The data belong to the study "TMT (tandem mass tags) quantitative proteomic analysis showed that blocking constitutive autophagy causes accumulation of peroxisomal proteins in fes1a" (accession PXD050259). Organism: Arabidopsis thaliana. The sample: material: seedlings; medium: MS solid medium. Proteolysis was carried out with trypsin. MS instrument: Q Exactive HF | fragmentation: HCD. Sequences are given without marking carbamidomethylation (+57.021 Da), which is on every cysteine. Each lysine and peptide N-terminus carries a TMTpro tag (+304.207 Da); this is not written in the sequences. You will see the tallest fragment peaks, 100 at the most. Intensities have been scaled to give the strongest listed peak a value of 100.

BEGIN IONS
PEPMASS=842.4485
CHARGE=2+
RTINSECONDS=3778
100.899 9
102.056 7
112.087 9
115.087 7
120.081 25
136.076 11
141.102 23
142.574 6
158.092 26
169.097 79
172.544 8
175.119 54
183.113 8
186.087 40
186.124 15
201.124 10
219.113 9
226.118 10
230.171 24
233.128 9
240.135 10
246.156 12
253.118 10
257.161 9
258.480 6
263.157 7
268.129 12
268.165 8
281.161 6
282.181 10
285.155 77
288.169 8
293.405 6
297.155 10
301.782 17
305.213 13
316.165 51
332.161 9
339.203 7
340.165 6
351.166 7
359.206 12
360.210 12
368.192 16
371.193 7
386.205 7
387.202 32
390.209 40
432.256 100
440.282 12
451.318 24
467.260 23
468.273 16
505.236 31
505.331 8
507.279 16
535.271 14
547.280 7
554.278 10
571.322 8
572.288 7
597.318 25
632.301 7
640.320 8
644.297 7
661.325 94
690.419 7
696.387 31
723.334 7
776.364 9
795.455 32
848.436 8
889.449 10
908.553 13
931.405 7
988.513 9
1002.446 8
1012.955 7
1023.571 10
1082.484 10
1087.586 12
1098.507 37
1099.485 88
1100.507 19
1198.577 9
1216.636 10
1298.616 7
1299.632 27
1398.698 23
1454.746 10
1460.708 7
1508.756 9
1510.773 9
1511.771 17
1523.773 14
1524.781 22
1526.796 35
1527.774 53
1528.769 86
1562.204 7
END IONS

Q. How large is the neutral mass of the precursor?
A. First m/z − 1.00728, then × 2: 1682.882 Da.

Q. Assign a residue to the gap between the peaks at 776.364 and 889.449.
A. Difference 113.085, in line with leucine or isoleucine (L/I) (residue mass 113.084).

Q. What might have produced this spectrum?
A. YEVVIDNDSIGR
How sure: 99%

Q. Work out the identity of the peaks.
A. 102.06 is immonium E, 112.09 is immonium R-NH3, 136.08 is immonium Y, 158.09 is y1-NH3, 175.12 is y1, 305.21 is tag ion, 432.26 is y4, 440.28 is a1, 468.27 is b1, 547.28 is y5, 597.32 is b2, 644.30 is y6-NH3, 661.33 is y6, 696.39 is b3, 776.36 is y7, 795.46 is b4, 889.45 is y8, 908.55 is b5, 988.51 is y9, 1023.57 is b6, 1087.59 is y10, 1216.64 is y11

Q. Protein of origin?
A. Protein CHLORORESPIRATORY REDUCTION 6, chloroplastic (CRR6, O82258), residues 81 to 92 (shared; other genes: 2).

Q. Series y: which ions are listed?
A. y1, y4, y5, y6, y7, y8, y9, y10 and y11.

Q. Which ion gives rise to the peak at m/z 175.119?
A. The ion at m/z 175.119 is y1, corresponding to the last residue (R), charge 1+.